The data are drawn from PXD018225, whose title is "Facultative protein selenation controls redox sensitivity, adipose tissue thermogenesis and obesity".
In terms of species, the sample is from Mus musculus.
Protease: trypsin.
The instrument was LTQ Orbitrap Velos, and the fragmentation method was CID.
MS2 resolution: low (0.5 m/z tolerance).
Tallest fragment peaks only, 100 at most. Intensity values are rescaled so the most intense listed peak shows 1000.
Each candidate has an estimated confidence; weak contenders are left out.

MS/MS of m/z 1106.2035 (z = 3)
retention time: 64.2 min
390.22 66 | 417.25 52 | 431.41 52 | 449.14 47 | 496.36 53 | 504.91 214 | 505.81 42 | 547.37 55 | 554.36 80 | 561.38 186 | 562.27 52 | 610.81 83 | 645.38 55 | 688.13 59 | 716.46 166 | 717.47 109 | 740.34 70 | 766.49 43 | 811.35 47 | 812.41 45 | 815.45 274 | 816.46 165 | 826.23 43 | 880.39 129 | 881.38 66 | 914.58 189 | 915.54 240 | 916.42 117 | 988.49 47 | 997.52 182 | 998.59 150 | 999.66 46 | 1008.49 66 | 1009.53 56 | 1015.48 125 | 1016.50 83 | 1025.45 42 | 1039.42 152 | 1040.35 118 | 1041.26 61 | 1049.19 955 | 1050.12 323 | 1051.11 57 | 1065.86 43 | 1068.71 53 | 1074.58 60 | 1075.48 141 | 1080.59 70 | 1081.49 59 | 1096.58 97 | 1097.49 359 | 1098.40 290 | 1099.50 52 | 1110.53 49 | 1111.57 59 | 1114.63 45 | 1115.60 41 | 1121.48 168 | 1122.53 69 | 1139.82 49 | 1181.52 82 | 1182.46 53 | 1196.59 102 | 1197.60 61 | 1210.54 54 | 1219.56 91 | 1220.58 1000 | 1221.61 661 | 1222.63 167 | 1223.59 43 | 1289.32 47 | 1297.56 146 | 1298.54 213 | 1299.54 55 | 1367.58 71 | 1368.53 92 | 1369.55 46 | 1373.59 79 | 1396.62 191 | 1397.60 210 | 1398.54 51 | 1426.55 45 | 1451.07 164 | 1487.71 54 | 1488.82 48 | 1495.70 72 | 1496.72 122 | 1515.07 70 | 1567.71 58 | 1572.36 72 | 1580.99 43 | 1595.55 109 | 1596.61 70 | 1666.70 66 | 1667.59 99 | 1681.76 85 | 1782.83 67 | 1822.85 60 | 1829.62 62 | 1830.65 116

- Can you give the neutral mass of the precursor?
  The m/z less the proton mass (1.00728), all multiplied by 3, is 3315.589 Da.

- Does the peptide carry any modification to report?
  Yes, a TMT 6/10/11-plex tag on the N-terminus, N-ethylmaleimide on C15 and N-ethylmaleimide on C20.

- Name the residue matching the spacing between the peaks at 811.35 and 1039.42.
  With a residue mass of 228.06, cysteine (C) with N-ethylmaleimide matches the gap of 228.07.

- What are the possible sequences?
  [+229.1629]-HVNGQDQIVPGLYAC[+125.0477]GEAAC[+125.0477]ASVHGANR
Estimated confidence: confident
Not ruled out: none

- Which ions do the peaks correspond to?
  417.25  y4
554.36  y5
740.34  y7
811.35  y8
1039.42  y9
1110.53  y10
1181.52  y11
1367.58  y13
1595.55  y14
1666.70  y15
1829.62  y16
915.54  y16++
1049.19  y19++
1219.56  y22++
880.39  b6
1008.49  b7
504.91  b7++
1121.48  b8
561.38  b8++
1220.58  b9
1487.71  b12
1068.71  b17++
1289.32  b21++
1451.07  b24++
610.81  b9++ or y16+++
881.38  b6 13C
1040.35  y9 13C
1122.53  b8 13C
1182.46  y11 13C
1221.61  b9 13C
1488.82  b12 13C
1596.61  y14 13C